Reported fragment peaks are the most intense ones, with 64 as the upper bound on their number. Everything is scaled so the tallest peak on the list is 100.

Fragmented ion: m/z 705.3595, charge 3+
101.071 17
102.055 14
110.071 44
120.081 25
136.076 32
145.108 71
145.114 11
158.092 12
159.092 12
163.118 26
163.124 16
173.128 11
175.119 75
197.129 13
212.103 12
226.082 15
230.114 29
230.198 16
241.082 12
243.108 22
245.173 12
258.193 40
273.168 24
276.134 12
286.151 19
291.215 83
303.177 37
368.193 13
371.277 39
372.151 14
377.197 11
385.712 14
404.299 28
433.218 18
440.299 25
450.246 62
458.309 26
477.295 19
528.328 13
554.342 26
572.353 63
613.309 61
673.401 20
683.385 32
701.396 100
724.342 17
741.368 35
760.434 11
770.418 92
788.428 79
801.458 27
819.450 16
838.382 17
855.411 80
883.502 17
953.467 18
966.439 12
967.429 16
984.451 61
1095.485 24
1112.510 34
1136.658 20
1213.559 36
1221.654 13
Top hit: (+144.10)-ILSNESLTQENQYFQR
Probability correct: 99%
Modifications: an iTRAQ 4-plex tag on the N-terminus
Theoretical neutral mass: 2113.0562 Da
Matched intensity: 75%
Cleavages seen: 15 of 15
Taxon: Mus musculus
Fragment assignments: 175.119 -> y1, 303.177 -> y2, 450.246 -> y3, 613.309 -> y4, 741.368 -> y5, 855.411 -> y6, 984.451 -> y7, 1112.510 -> y8, 1213.559 -> y9, 258.193 -> b1, 371.277 -> b2, 458.309 -> b3, 572.353 -> b4, 701.396 -> b5, 788.428 -> b6, 158.092 -> y1-NH3, 286.151 -> y2-NH3, 433.218 -> y3-NH3, 724.342 -> y5-NH3, 838.382 -> y6-NH3, 966.439 -> y7-H2O, 967.429 -> y7-NH3, 1095.485 -> y8-NH3, 440.299 -> b3-H2O, 554.342 -> b4-H2O, 683.385 -> b5-H2O, 770.418 -> b6-H2O, 883.502 -> b7-H2O, 230.198 -> a1, 673.401 -> a5, 760.434 -> a6, 212.103 -> int TQ-H2O, 230.114 -> int TQ, 243.108 -> int NQ, 276.134 -> int FQ, 372.151 -> int QEN, 101.071 -> imm Q, 102.055 -> imm E, 120.081 -> imm F, 136.076 -> imm Y, 145.108 -> cleaved tag

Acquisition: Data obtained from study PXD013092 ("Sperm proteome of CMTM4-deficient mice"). Species of origin: Mus musculus. Recorded for this sample: material: sperm; itraq mix: Cmtm4 knockout and wild type. Proteolysis: trypsin. Measured on Q Exactive.